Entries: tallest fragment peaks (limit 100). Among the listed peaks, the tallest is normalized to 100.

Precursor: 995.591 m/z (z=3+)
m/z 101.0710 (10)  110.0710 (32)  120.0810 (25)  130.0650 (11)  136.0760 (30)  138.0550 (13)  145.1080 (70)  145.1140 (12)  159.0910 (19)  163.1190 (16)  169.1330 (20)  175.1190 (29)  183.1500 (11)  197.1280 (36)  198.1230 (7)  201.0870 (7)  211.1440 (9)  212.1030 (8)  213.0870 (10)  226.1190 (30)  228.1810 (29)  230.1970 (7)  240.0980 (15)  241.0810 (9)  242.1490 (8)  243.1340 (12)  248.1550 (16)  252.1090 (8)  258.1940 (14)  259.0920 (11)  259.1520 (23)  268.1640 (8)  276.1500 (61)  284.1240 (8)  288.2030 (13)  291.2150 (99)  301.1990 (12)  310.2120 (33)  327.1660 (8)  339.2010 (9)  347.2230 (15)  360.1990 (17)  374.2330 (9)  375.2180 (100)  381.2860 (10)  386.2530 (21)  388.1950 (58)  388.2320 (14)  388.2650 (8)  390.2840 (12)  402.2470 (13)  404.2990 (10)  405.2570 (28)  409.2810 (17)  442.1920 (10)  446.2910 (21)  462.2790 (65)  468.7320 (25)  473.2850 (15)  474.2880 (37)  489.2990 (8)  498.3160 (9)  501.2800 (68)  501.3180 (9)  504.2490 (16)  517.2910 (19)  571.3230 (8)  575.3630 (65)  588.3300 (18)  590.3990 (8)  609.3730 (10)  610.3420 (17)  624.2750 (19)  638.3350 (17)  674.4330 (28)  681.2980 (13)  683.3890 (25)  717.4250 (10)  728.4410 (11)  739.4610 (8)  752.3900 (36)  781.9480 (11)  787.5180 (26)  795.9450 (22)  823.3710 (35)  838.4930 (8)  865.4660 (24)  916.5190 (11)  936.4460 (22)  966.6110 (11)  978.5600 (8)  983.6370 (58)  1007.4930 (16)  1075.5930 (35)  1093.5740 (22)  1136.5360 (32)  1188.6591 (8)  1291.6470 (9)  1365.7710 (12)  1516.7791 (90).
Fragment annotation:
| m/z | ion |
|---|---|
| 291.2150 | y1 |
| 405.2570 | y2 |
| 462.2790 | y3 |
| 575.3630 | y4 |
| 674.4330 | y5 |
| 787.5180 | y6 |
| 983.6370 | y8 |
| 259.1520 | b1 |
| 388.1950 | b2 |
| 501.2800 | b3 |
| 638.3350 | b4 |
| 865.4660 | b6 |
| 978.5600 | b7 |
| 1093.5740 | b8 |
| 1365.7710 | b9 |
| 683.3890 | b9^2 |
| 795.9450 | b11^2 |
| 916.5190 | b13^2 |
| 388.2320 | y2-NH3 |
| 966.6110 | y8-NH3 |
| 360.1990 | a2 |
| 473.2850 | a3 |
| 610.3420 | a4 |
| 268.1640 | int. GIP |
| 310.2120 | int. IPV |
| 339.2010 | int. PQL |
| 409.2810 | int. PVLV |
| 498.3160 | int. K(+144.10)PQ |
| 501.3180 | int. LDK(+144.10) |
| 101.0710 | imm(Q) |
| 110.0710 | imm(H) |
| 145.1080 | tag ion |
Top candidate: (+144.10)-NELHNLLDK(+144.10)PQLQGIPVLVLGNK(+144.10)
Confidence: very high
Could also be: none
Modified residues: an iTRAQ 4-plex tag on the N-terminus, an iTRAQ 4-plex tag on K9 and an iTRAQ 4-plex tag on K23; Bond coverage: 17 of 22; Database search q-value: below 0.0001; Order not shown by the fragments: N5-L6, P10-Q11, L12-Q13, G14-I15, P16-V17

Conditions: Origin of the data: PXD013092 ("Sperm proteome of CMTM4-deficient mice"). Source organism: Mus musculus. Sample conditions: material: sperm; itraq mix: Cmtm4 knockout and wild type. Proteins were subjected to digestion with trypsin. What were the spectra measured on? Q Exactive.